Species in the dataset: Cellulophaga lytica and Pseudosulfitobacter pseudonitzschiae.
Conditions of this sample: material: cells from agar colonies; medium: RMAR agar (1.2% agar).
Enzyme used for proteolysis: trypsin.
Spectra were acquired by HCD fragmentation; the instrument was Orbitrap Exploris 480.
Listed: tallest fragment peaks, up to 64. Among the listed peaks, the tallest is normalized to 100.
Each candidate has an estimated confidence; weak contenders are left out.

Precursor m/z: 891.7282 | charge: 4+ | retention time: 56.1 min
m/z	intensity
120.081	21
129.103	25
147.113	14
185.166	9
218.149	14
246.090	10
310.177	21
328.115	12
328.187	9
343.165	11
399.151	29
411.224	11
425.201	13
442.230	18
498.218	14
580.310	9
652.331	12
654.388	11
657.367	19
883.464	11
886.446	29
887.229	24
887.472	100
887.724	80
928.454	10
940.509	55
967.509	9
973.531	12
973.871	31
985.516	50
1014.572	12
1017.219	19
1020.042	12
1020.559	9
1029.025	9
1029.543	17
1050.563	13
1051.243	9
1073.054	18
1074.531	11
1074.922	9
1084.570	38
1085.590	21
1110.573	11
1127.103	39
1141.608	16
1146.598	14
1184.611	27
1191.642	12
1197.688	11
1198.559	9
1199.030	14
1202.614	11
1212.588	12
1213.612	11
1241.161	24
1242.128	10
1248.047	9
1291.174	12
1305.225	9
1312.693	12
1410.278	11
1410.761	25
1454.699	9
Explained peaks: 887.472 [parent-NH3++++], 887.724 [parent-NH3++++ isotope], 1127.103 [y19++], 1184.611 [y20++], 129.103 [y1-H2O+], 887.229 [parent-H2O++++], 1241.161 [y21++], 1085.590 [b30+++], 120.081 [imm F], 310.177 [y2+], 657.367 [b6+], 147.113 [y1+], 425.201 [y3+], 1020.042 [y17-H2O++], 652.331 [y5+], 1212.588 [y10+], 411.224 [int(DPVV)], 328.187 [int(VID)], 1029.025 [y17++], 1454.699 [y12+], 967.509 [b10-NH3+]
Proposed peptide: KAMNVIGNGVVIDPVVFVKELEGLDQFNIDYK
Confidence: fairly high
Formula: C163H259N39O48S | Cleavages seen: 11 of 31 | Protein match: Adenylosuccinate synthetase (purA, F0RH76) | Position in protein: 63-94 | Species: Cellulophaga lytica | Measured neutral mass: 3562.884 Da